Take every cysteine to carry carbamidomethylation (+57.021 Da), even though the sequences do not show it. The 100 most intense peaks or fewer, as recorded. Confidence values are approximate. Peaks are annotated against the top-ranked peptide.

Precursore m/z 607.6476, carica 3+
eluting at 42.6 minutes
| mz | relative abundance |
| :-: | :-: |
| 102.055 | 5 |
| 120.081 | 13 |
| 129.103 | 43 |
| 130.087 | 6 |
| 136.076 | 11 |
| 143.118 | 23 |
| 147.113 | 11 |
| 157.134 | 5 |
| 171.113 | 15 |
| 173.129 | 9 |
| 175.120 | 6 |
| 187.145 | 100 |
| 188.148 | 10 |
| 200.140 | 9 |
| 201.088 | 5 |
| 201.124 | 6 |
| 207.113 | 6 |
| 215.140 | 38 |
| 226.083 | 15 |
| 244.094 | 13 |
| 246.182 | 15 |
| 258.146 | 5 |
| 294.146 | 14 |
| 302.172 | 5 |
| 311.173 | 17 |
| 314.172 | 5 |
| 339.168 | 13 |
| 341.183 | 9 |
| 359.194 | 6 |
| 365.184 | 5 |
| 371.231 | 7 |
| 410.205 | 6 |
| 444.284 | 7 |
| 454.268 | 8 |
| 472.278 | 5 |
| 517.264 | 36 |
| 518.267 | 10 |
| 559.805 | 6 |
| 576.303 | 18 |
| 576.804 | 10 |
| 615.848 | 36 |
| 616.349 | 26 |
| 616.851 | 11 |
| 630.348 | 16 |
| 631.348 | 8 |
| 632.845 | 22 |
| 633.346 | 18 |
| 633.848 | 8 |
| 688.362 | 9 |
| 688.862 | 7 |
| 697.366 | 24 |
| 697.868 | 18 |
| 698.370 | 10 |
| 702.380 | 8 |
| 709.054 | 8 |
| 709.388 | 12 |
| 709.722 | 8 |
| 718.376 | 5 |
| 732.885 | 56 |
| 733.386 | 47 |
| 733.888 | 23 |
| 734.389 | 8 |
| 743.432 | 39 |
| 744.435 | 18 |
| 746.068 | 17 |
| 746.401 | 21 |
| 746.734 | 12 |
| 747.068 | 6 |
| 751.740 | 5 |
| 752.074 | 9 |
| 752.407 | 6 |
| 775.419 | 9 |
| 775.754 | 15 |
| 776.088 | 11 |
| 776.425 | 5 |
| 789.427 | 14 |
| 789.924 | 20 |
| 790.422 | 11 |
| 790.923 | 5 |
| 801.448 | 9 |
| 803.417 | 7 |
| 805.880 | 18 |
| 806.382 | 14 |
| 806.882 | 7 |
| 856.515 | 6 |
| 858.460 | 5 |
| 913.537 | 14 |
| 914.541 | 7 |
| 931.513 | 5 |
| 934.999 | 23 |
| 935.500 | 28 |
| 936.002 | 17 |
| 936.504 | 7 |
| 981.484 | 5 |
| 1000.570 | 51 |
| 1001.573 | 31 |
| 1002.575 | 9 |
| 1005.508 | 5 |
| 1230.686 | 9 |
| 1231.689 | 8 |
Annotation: a1 (102.06), y1-H2O (129.10), y1-NH3 (130.09), Imm-Y (136.08), y1 (147.11), b2-H2O (226.08), b2 (244.09), y2 (246.18), int. IAE (314.17), b3-H2O (339.17), b4-H2O (410.21), y10^2 (576.30), y10^2 M+1 (576.80), y11^2 (632.85), y11^2 M+1 (633.35), y11^2 M+2 (633.85), y12-H2O^2 (688.36), y12-H2O^2 M+1 (688.86), y12^2 (697.37), y12^2 M+1 (697.87), y12^2 M+2 (698.37), y13^2 (732.89), y13^2 M+1 (733.39), y13^2 M+2 (733.89), y13^2 M+3 (734.39), y14^2 (789.43), y14^2 M+1 (789.92), y14^2 M+2 (790.42), y14^2 M+3 (790.92), y7 (803.42), y8 (931.51)
Ranking:
* ENIAELGYKDDVVEVK, probability 99%
Formula: C80H129N19O29
Calculated monoisotopic mass: 1819.9204 Da
Backbone bonds with an ion: 9 of 15
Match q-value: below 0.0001
Stretches of unproven order: E1-N2, G7-Y8, D10-E14
Probably co-isolated: TLSGIIIPDSAK (2+, m/z 607.85): b2 (215.14), b3 (302.17), b4 (359.19), b5 (472.28), y5 (517.26), y6 (630.35), y7 (743.43), y8 (856.52), y9 (913.54), y10 (1000.57)

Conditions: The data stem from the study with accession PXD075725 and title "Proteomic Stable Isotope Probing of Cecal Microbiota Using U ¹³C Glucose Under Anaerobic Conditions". Experimental condition: organism: mouse cecal microbiota; treatment: 100% U-13C glucose labelling; medium: deoxygenated M9 medium with 0.3 g/L sodium thioglycolate; setting: anaerobic incubation. Peptides were produced with trypsin as the protease. The measurements used Orbitrap Fusion Lumos as the mass spectrometer and HCD for fragmentation.